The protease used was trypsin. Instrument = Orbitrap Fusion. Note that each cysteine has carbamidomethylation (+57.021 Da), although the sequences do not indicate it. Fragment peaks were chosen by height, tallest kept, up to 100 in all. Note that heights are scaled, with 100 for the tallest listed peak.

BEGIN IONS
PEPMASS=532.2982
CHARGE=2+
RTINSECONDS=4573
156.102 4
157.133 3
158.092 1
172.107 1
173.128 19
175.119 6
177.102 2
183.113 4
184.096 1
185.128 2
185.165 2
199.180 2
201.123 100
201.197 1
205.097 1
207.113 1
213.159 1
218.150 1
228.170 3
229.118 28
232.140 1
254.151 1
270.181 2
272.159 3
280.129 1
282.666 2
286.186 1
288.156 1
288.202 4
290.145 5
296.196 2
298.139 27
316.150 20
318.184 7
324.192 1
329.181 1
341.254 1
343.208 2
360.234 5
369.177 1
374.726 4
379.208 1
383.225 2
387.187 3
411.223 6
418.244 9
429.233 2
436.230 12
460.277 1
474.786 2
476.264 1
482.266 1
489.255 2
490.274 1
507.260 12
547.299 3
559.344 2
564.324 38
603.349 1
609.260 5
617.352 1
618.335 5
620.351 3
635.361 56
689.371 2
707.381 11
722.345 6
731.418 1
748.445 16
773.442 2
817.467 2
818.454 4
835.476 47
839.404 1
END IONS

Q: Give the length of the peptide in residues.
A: A total of 10 residues.

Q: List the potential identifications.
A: DISLAGFGRK (high, 99%)

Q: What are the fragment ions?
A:
LA-28 internal	157.133
GF-28 internal	177.102
LA internal	185.128
a2	201.123
GF internal	205.097
b2	229.118
SLA-18 internal	254.151
SLA internal	272.159
y5^2	282.666
y2-17	286.186
a3	288.156
b3-18	298.139
b3	316.150
y6^2	318.184
SLAG internal	329.181
y3-17	343.208
y3	360.234
y7^2	374.726
b4-18	411.223
y8^2	418.244
b4	429.233
y9^2	474.786
y4-17	490.274
y5-17	547.299
y5	564.324
y6-17	618.335
y6	635.361
y7-17	731.418
y7	748.445
y8-18	817.467
y8-17	818.454
y8	835.476